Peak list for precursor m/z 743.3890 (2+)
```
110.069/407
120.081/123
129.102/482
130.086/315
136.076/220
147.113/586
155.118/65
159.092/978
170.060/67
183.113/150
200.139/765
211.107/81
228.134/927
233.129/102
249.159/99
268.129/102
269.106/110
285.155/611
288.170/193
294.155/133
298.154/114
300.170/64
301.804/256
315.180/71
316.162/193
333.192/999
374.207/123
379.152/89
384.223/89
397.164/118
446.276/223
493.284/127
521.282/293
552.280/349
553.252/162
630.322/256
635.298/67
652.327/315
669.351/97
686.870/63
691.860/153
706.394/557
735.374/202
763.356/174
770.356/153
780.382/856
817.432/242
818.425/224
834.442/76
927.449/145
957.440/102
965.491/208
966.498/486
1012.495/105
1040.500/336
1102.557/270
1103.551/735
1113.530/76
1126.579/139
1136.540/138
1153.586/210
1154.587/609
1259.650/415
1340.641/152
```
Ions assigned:
y1+	147.113
y2+	333.192
y3+	446.276
y5+	706.394
y6+	834.442
y7+	965.491
y8+	1102.557
b2+	228.134
b3+	285.155
b4+	384.223
b5+	521.282
b6+	652.327
b7+	780.382
b9+	1040.500
b10+	1153.586
y1-H2O+	129.102
y1-NH3+	130.086
y2-H2O+	315.180
y2-NH3+	316.162
y6-NH3+	817.432
b2-NH3+	211.107
b3-NH3+	268.129
b6-NH3+	635.298
b7-NH3+	763.356
a2+	200.139
int. HM	269.106
int. GVH	294.155
int. LW	300.170
int. PYL	374.207
int. HMQ	397.164
H immonium	110.069
Y immonium	136.076
W immonium	159.092
Peptide candidates:
1) NLGVHMQPYLWK, probability 0.99
Molecular formula: C70H104N18O16S | Calculated monoisotopic mass: 1484.7598 Da | Mass error: +2.4 ppm | Explained intensity: 65% | Bonds covered: 9 of 11 | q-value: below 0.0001 | Protein: Small ribosomal subunit protein uS2 (RPS0, A0A8S8ZKC6) | Position in protein: 31-42 | Taxon: Sordaria macrospora | Residues the ladder does not order: N1-L2, P8-Y9

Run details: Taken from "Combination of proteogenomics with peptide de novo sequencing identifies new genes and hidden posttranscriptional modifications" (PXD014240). The biological material was derived from Sordaria macrospora. Sample details: strain: R19027 (wild type); genotype: wild type; genome: PRJNA391581; material: mycelium; time: 7 days; medium: BMM liquid medium; method: trypsin digestion, pH 8. Peptides were generated by digestion with trypsin.